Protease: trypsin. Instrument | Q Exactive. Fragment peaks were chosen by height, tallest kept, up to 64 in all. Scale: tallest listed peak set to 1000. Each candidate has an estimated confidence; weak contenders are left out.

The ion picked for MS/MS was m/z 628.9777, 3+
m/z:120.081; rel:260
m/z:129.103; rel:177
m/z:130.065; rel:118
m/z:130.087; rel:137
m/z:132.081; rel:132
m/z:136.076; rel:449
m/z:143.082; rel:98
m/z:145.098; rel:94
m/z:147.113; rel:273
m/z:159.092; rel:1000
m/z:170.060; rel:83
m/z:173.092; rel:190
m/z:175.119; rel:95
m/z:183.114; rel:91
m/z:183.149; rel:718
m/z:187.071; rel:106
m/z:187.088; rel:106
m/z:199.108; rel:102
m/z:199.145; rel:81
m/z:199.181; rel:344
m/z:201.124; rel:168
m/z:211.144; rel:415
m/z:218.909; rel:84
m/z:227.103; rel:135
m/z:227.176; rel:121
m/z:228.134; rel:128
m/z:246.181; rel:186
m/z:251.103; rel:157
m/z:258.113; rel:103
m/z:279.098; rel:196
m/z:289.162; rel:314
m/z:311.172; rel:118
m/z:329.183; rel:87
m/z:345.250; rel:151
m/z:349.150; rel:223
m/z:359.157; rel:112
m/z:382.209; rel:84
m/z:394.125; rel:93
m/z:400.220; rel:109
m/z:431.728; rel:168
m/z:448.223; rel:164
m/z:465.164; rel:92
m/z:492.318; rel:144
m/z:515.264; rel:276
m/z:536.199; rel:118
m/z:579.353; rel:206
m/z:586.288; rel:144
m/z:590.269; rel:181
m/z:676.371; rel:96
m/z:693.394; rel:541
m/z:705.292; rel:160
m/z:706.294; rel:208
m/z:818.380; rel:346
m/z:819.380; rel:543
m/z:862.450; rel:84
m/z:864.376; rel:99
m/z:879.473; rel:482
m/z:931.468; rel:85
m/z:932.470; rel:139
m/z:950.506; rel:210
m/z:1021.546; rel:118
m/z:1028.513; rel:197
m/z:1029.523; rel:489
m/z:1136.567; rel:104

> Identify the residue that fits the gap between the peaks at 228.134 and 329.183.
The match is threonine (T): gap 101.049, residue mass 101.048.

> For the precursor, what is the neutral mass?
M = (m/z − 1.00728) × 3 = 1883.911 Da.

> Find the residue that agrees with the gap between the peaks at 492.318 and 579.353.
The match is serine (S): gap 87.035, residue mass 87.032.

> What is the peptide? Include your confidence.
AGVTAADYDAAWNSFVVK, high, 99%

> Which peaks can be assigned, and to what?
120.081: F immonium
129.103: y1-H2O
130.087: y1-NH3
136.076: Y immonium
143.082: internal AA
145.098: internal TA-CO
147.113: y1
159.092: W immonium
173.092: internal TA
183.114: internal VT-H2O
187.071: internal AD
199.145: internal VV
201.124: internal VT
228.134: b3
246.181: y2
251.103: internal DY-CO
279.098: internal DY
311.172: b4-H2O
329.183: b4
345.250: y3
349.150: internal NSF
359.157: internal TAAD
382.209: b5-H2O
394.125: internal DYD
400.220: b5
431.728: y7-NH3^2
448.223: internal NSFV
465.164: internal ADYD
492.318: y4
579.353: y5
586.288: b7
676.371: y6-NH3
693.394: y6
862.450: y7-NH3
864.376: b9
879.473: y7
950.506: y8
1021.546: y9
1136.567: y10
Likely interfering peptide: ILPIIDWDNR (2+), giving y1 175.119, b2 227.176, y2 289.162, y4 590.269, y5 705.292, y6 818.380, y7 931.468, y8 1028.513